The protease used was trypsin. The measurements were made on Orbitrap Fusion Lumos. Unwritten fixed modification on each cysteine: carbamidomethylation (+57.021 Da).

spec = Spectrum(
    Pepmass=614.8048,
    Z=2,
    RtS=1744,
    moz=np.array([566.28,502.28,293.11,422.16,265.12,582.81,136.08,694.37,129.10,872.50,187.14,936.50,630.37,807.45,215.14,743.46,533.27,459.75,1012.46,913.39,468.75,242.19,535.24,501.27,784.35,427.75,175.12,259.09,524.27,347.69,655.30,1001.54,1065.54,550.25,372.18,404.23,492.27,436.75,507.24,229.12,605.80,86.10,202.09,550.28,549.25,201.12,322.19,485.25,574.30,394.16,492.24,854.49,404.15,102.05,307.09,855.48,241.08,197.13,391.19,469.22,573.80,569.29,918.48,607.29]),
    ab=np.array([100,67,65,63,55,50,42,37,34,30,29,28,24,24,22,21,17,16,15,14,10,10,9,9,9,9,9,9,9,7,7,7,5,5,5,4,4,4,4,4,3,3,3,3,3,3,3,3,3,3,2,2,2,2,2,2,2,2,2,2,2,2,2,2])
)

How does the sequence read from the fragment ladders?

The precursor's neutral mass is 1227.595 Da, given m/z 614.8048 and charge 2+.

y series, read from the C-terminus, beginning at water plus a proton (19.018):
y1 175.12: +156.10 = R
y2 322.19: +147.07 = F
y3 469.22: +147.03 = M(+15.99)
y4 566.28: +97.06 = P
y5 694.37: +128.09 = K
y6 807.45: +113.08 = L/I
y7 936.50: +129.05 = E
y8 1065.54: +129.04 = E
MH+ exceeds the last y ion by 163.06, corresponding to Y

From the N-terminus, the b series, with one proton (1.007) as its origin:
b2 293.11: +292.10 = a gap that could be E + Y
b3 422.16: +129.05 = E
b4 535.24: +113.08 = L/I

The matching sequence is YEELKPM[+15.9949]FR, which has a calculated mass of 1227.596 Da. The masses do not tell L from I, so that choice is not read from the ladders.

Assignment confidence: 0.99
Annotation: imm L/I 86.10; imm E 102.05; imm Y 136.08; y(1) 175.12; int(EE-H2O) 241.08; int(LK) 242.19; int(EE) 259.09; a(2) 265.12; b(2) 293.11; y(2) 322.19; y(5)²⁺ 347.69; int(EEL) 372.18; a(3) 394.16; b(3)-H2O 404.15; y(6)²⁺ 404.23; b(3) 422.16; y(7)-CH4SO²⁺ 436.75; y(7)-H2O²⁺ 459.75; y(7)²⁺ 468.75; y(3) 469.22; y(8)-CH4SO²⁺ 501.27; y(4)-CH4SO 502.28; a(4) 507.24; y(8)-H2O²⁺ 524.27; y(8)²⁺ 533.27; b(4) 535.24; y(4)-NH3 549.25; y(4) 566.28; prec-CH4SO²⁺ 582.81; prec-H2O²⁺ 605.80; y(5)-CH4SO 630.37; y(5) 694.37; y(6)-CH4SO 743.46; y(6) 807.45; y(7)-CH4SO 872.50; y(7)-H2O 918.48; y(7) 936.50; y(8)-CH4SO 1001.54; y(8) 1065.54
Likely interfering peptide: TLVEEYTSER (2+, m/z 613.80): b(2) 215.14; y(3) 391.19; y(4) 492.24; y(5) 655.30; y(6) 784.35; y(7) 913.39; y(8) 1012.46